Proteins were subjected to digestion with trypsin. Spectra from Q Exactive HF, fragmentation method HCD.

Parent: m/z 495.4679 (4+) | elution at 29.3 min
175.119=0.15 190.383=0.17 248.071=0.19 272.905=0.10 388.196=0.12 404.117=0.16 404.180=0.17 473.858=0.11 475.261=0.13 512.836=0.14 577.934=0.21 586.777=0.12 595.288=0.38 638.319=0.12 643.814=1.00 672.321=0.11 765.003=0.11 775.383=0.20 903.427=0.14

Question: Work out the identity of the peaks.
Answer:
175.119: y1
248.071: b2
388.196: y6^2+
475.261: y4
577.934: y15^3+
586.777: y10-17^2+
595.288: y10^2+
638.319: y5
643.814: y11^2+
775.383: y6
903.427: y7

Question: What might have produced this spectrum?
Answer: SC(cam)PSC(cam)TPGQTQHYKGDR (confidence 99%)